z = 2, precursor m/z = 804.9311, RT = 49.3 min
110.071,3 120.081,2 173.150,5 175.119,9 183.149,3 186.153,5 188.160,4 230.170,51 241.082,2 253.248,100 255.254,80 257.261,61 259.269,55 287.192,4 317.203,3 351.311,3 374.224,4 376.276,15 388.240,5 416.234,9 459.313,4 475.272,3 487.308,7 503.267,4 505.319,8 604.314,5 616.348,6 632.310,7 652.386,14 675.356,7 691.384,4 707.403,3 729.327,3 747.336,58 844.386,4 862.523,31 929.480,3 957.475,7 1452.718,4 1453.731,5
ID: [TMT6plex]-GESEDPIFEK[TMT6plex] [0.99]
Modified residues: a TMT 6/10/11-plex tag on the N-terminus and a TMT 6/10/11-plex tag on K10
Theoretical neutral mass: 1607.8448 Da
Mass error: +1.7 ppm
Cleavages seen: 9 of 9
Protein match: Leucine-rich repeat-containing N-terminal plant-type domain-containing protein (KIW84_057927, A0A9D4X4H5)
Protein positions: 82-91
Precursor neutral mass: 1607.848 Da
Explained peaks: 120.081 (immonium F); 230.170 (cleaved tag); 287.192 (b1); 376.276 (y1); 388.240 (a2); 416.234 (b2); 475.272 (a3); 487.308 (y2-H2O); 503.267 (b3); 505.319 (y2); 604.314 (a4); 632.310 (b4); 652.386 (y3); 729.327 (b5-H2O); 747.336 (b5); 844.386 (b6); 862.523 (y5); 929.480 (a7); 957.475 (b7)

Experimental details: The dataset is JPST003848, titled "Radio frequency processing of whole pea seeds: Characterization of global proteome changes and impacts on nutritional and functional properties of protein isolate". Material from Lathyrus oleraceus subsp. oleraceus was analysed. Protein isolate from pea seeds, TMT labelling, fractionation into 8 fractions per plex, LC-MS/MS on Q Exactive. Sample details: material: seed protein isolate. Cleaved with trypsin. Tandem mass spectra were obtained on Q Exactive.